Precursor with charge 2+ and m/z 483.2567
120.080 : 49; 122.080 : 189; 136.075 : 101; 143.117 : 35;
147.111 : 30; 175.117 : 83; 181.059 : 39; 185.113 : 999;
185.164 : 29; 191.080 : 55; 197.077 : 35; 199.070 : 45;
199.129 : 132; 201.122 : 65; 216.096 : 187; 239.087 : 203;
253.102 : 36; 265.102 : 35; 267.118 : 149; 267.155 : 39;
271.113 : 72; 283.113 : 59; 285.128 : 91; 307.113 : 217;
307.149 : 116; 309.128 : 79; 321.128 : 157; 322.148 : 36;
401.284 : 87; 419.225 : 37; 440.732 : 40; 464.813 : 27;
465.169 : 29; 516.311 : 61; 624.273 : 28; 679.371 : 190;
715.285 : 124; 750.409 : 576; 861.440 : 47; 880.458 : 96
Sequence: SQAYDLIR - confident
Modifications: none
Molecular formula: C42H68N12O14
Monoisotopic mass: 964.4978 Da
Error: +1.1 ppm
Backbone bonds with an ion: 5 of 7
Observed mass: 964.499 Da
Assigned peaks: 136.08 -> immonium Y, 175.12 -> y1, 199.07 -> b2-NH3, 216.10 -> b2, 401.28 -> y3, 516.31 -> y4, 679.37 -> y5, 750.41 -> y6, 861.44 -> y7-NH3

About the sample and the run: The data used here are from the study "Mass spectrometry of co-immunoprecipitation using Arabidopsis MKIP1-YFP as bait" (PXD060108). Source species: Arabidopsis thaliana. Experimental condition: strain: Col-0; extract: anti-YFP co-immunoprecipitate. The protease used was trypsin. The peptides were measured on Q Exactive. Fragments with a clear isotope pattern were recalculated as singly charged ions.